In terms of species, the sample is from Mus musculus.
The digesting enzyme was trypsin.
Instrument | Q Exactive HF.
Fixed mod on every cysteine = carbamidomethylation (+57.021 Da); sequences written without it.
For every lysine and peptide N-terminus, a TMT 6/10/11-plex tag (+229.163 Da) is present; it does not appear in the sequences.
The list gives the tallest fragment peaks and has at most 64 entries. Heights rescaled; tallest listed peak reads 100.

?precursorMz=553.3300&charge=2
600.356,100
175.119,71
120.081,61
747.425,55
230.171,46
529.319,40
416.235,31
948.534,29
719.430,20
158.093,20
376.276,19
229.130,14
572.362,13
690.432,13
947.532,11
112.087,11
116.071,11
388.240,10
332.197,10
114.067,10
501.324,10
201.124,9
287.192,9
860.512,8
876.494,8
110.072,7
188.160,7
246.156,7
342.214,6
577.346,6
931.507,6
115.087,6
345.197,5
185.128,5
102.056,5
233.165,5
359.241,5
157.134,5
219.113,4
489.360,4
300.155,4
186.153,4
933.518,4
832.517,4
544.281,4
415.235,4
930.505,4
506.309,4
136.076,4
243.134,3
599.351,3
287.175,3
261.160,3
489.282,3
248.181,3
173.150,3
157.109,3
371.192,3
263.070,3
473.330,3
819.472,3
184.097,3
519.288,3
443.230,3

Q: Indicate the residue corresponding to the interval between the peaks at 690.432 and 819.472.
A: Peak-to-peak difference 129.040; matches glutamate (E), residue mass 129.043.

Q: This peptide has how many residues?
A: It has 8 residues.

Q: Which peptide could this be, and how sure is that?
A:
- GELAFLAR	0.90

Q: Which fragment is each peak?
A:
102.056: immonium E
112.087: immonium R-NH3
120.081: immonium F
157.109: y1-H2O
157.134: LA-CO internal
158.093: y1-NH3
175.119: y1
185.128: LA internal
219.113: AF internal
229.130: y2-NH3
230.171: tag ion
233.165: FL-CO internal
243.134: EL internal
246.156: y2
261.160: FL internal
287.192: b1
332.197: LAF internal
342.214: y3-NH3
359.241: y3
388.240: a2
416.235: b2
489.282: y4-NH3
501.324: a3
506.309: y4
529.319: b3
572.362: a4
577.346: y5
600.356: b4
690.432: y6
719.430: a5
747.425: b5
819.472: y7
832.517: a6
860.512: b6

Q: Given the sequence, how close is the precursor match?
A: The calculated m/z is 553.3320, so the error is -3.6 ppm.

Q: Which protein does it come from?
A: Protein phosphatase 2, regulatory subunit B'', alpha (Ppp2r3a, G3X9E8), residues 16 to 23.

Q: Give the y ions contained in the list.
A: y1, y2, y3, y4, y5, y6 and y7.

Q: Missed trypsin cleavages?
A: None present.